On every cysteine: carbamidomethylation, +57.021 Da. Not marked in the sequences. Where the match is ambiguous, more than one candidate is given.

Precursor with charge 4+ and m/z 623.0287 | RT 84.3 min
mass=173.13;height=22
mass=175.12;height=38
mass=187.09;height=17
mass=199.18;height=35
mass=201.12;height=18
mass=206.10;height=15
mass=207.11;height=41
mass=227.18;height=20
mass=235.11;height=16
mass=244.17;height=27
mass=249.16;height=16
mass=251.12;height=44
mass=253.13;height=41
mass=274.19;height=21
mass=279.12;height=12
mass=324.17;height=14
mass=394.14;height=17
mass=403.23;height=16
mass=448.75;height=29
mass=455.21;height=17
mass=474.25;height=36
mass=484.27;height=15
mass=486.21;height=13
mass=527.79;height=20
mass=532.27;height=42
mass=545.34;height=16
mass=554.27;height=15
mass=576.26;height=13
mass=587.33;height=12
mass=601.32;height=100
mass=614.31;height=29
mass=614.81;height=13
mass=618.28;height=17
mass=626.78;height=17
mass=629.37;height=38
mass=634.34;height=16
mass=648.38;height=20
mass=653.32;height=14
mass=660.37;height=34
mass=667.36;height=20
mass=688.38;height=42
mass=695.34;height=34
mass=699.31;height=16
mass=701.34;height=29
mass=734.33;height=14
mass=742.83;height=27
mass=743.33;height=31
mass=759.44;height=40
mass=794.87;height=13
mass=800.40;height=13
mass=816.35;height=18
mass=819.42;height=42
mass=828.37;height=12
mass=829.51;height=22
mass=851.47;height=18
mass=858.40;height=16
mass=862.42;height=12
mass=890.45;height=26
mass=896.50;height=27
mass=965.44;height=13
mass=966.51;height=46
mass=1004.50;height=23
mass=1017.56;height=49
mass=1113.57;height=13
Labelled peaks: y1 = 175.12, y2 = 274.19, y3 = 403.23, y4 = 532.27, y5 = 695.34, y6 = 858.40, b6 = 828.37, b7 = 965.44, b8²⁺ = 576.26, b9²⁺ = 626.78, b12²⁺ = 816.35, b10-H2O²⁺ = 699.31, b11-H2O²⁺ = 742.83, b11-H2O²⁺ isotope = 743.33
Assignment: RNDQWQHWTYSEYYEEVR (very high, 99%)
Modifications: none
Elemental formula: C112H149N31O35
Explained intensity: 20%
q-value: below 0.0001
Protein: long-chain-fatty-acid--CoA ligase (NEMVEDRAFT_v1g231022, A7SW65)
Residues: 5-22
Precursor neutral mass: 2488.086 Da
Another precursor seems to contribute: MFDAIMNFKK [z=2] - b2 = 279.12, b3 = 394.14, y5 = 667.36, y8 = 966.51, y9 = 1113.57

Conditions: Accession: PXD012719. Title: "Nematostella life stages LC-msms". The sample is from Nematostella vectensis. Enzyme used for proteolysis: trypsin. The fragmentation method was HCD, and the measurements were made on Q Exactive.